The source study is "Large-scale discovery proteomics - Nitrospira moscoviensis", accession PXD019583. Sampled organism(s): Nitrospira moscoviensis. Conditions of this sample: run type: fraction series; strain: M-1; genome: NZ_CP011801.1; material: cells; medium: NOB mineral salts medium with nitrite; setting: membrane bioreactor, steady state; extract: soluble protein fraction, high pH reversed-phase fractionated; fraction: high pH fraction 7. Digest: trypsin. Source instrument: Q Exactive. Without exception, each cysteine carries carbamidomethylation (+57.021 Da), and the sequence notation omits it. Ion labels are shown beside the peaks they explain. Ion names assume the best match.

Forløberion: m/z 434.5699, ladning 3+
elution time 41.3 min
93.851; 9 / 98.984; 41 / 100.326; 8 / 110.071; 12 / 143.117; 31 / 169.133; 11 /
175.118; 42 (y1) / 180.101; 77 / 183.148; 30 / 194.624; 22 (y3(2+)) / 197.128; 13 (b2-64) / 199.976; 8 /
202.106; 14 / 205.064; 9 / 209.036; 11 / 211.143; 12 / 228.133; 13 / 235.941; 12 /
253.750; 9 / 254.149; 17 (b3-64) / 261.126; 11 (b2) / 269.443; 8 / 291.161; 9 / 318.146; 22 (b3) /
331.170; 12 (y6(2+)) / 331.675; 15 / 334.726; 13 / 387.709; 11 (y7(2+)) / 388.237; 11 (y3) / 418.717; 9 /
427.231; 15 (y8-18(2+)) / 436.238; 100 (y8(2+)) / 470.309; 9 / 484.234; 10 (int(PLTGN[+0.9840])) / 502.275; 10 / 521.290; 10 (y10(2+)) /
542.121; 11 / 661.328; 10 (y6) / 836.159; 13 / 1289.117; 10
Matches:
#1 LM[+15.9949]GIPLTGN[+0.9840]GRR (firm)
Chemical formula: C54H96N18O17S
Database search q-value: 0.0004
Protein: Putative peptidase (tldD, A0A0K2GAC9)
Position in protein: 353-364
Organism: Nitrospira moscoviensis
Order not shown by the fragments: L1-M2, T7-N9, G10-R11